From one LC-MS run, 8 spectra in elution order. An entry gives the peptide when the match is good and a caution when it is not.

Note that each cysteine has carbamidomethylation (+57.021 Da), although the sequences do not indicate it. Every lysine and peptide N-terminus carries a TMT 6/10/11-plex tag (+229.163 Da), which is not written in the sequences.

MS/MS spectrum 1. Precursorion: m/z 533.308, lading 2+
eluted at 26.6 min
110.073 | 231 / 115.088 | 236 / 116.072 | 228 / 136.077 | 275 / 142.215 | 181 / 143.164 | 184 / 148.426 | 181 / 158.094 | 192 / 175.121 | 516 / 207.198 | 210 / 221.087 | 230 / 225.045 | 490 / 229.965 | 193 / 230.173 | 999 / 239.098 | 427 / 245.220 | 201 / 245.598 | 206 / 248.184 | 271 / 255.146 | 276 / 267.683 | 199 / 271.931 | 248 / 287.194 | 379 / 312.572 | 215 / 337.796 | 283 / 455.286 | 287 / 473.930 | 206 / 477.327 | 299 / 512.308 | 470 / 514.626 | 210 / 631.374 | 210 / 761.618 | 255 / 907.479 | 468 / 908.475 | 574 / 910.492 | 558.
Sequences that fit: no confident match

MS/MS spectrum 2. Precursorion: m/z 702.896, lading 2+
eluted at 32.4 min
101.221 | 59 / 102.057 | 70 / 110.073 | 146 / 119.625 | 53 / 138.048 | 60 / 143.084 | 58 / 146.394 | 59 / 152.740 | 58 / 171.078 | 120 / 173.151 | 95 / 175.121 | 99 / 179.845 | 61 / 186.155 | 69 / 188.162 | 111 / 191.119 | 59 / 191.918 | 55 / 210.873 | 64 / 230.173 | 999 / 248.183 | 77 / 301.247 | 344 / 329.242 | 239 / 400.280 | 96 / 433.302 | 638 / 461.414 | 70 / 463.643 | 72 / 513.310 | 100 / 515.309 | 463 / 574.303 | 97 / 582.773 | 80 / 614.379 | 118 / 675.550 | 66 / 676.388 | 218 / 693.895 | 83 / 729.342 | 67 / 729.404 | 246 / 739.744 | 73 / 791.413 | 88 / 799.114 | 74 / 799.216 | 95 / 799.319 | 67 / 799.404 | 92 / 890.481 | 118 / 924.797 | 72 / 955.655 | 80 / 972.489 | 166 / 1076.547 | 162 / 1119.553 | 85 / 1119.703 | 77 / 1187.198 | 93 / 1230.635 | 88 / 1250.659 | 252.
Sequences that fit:
1) VADVDQDGK (confidence 0.99)
Residues the ladder does not order: Q6-D7, G8-K9
Interpreted peaks: 230.173 -> cleaved tag | 301.247 -> a1 | 329.242 -> b1 | 400.280 -> b2 | 433.302 -> y2 | 515.309 -> b3 | 614.379 -> b4 | 676.388 -> y4 | 693.895 -> prec-H2O 2+ | 729.404 -> b5 | 791.413 -> y5 | 890.481 -> y6 | 972.489 -> b7 | 1076.547 -> y8

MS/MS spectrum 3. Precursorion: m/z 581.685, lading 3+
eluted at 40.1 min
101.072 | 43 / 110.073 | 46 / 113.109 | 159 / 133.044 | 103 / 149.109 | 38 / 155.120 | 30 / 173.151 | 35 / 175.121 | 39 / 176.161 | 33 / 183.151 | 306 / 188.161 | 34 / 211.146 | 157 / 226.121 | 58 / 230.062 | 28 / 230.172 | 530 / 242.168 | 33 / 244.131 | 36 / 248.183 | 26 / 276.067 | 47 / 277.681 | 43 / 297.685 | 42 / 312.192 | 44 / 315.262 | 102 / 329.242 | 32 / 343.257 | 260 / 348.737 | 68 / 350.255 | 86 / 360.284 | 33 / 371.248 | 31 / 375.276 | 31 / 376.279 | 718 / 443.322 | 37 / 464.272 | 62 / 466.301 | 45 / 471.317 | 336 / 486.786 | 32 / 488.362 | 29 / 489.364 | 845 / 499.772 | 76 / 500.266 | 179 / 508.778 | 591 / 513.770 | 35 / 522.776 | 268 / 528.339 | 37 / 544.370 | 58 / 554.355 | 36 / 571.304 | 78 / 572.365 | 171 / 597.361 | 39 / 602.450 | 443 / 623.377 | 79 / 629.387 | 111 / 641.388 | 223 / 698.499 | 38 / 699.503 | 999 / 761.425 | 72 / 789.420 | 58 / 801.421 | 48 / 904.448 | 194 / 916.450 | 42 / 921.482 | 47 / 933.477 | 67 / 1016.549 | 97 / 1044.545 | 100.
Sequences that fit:
1) RPRNMCPILK (confidence 0.35)
Interpreted peaks: 133.044 -> immonium C(cam) | 183.151 -> int(PI-CO) | 211.146 -> int(PI) | 230.172 -> cleaved tag | 242.168 -> b2 2+ | 350.255 -> y4 2+ | 376.279 -> y1 | 466.301 -> b2-NH3 | 489.364 -> y2 | 513.770 -> b6-H2O 2+ | 522.776 -> b6 2+ | 571.304 -> b7 2+ | 602.450 -> y3 | 699.503 -> y4 | 1016.549 -> a6 | 1044.545 -> b6

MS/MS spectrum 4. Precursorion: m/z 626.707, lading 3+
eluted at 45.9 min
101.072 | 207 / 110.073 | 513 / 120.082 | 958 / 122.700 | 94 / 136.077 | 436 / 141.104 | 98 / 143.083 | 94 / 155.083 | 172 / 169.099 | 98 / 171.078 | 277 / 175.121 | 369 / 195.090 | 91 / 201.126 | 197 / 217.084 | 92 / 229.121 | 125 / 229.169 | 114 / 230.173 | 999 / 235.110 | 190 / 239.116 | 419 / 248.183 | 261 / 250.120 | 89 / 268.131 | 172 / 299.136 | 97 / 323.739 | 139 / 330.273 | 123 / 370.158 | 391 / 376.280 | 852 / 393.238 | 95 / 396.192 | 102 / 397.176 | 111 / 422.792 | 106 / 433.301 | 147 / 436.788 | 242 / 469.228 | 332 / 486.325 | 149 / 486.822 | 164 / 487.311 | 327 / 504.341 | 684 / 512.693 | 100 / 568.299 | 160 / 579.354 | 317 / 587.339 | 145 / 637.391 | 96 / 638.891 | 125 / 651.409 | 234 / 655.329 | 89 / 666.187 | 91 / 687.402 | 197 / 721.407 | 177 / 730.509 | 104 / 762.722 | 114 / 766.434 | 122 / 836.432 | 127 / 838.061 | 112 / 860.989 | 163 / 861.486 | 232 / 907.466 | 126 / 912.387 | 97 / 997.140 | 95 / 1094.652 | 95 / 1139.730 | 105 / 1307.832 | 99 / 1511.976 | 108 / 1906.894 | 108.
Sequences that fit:
1) KSPTVADFSAQIR (confidence 0.75)
Interpreted peaks: 101.072 -> immonium Q | 120.082 -> immonium F | 175.121 -> y1 | 230.173 -> cleaved tag | 436.788 -> b4 2+ | 486.325 -> b5 2+ | 486.822 -> b5 2+ isotope | 487.311 -> y4 | 579.354 -> b7 2+ | 687.402 -> b9-H2O 2+ | 721.407 -> y6 | 836.432 -> y7 | 907.466 -> y8

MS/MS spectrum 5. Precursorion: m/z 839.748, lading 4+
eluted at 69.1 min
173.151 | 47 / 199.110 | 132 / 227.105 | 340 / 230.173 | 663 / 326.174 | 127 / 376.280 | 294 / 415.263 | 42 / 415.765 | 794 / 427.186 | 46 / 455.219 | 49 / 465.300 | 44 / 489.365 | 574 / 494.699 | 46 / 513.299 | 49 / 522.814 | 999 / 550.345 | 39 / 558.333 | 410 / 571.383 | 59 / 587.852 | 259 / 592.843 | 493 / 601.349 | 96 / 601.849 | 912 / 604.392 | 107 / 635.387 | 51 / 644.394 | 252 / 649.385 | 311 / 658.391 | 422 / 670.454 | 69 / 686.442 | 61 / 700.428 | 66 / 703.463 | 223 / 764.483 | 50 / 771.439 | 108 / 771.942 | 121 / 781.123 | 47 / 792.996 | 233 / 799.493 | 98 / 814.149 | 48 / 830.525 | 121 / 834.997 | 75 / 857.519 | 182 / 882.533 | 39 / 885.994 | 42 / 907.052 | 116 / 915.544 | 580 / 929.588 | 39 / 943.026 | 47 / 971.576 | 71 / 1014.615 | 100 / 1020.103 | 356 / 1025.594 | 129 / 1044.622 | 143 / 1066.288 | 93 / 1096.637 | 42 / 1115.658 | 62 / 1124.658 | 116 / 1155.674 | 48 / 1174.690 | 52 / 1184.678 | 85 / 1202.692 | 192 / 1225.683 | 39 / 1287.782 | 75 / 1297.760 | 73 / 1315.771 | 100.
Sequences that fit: unknown

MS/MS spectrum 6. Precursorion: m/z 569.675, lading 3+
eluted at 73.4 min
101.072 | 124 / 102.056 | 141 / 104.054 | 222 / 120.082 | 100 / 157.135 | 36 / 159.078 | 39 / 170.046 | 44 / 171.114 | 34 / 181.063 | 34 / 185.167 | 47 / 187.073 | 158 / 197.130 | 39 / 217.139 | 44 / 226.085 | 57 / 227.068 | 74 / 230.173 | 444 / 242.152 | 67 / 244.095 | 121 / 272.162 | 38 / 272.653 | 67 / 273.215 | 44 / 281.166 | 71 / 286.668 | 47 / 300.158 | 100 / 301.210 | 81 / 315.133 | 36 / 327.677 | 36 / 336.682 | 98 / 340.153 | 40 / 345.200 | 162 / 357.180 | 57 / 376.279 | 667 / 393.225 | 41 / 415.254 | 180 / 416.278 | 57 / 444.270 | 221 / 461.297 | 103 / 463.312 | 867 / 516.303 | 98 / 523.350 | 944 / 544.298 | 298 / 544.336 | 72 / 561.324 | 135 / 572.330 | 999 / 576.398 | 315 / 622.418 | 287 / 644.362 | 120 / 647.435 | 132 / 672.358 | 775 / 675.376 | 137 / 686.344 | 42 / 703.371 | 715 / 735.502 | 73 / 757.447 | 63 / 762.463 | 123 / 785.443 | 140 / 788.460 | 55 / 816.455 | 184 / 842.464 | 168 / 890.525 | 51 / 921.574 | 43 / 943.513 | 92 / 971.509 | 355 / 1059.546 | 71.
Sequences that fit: not identified

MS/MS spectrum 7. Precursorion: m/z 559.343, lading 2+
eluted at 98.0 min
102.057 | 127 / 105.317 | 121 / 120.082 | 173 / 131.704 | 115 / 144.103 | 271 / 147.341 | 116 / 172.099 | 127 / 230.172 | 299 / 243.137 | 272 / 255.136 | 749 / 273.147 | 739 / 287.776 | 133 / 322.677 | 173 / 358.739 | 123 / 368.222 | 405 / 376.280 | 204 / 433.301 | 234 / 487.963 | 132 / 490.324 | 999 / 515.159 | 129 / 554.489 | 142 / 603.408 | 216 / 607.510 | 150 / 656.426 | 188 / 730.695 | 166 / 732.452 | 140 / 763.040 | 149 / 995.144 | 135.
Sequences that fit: none found

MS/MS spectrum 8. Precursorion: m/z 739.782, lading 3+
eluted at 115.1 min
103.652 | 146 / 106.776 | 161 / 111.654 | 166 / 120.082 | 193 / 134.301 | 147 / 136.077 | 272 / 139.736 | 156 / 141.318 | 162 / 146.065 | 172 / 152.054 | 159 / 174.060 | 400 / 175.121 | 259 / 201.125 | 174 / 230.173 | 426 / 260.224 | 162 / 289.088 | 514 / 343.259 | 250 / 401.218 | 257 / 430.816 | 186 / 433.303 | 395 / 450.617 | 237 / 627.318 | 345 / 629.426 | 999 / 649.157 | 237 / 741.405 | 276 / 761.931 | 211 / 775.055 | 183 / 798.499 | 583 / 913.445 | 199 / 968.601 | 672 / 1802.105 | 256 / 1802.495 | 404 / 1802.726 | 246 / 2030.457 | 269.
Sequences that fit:
1) ILGLGDLGVYGMGIPVGK (confidence 0.80)
Interpreted peaks: 136.077 -> immonium Y | 230.173 -> cleaved tag | 343.259 -> b1 | 433.303 -> y2 | 629.426 -> y4 | 798.499 -> b6 | 968.601 -> b8

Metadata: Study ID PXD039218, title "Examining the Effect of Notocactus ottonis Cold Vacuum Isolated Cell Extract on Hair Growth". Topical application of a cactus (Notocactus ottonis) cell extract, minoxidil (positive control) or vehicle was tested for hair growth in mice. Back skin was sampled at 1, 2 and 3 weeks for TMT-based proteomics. Skin proteins extracted, FASP trypsin digestion, TMT 10-plex labelling, basic pH reversed-phase stage-tip fractionation into 12 fractions, LC-MS/MS on Q Exactive. Sample conditions: organism: Mus musculus; material: skin; treatment: vehicle (propylene glycol, ethanol, water); time: 1 week; fraction: 4. The proteins underwent trypsin digestion. Instrument = Q Exactive; fragmentation = HCD.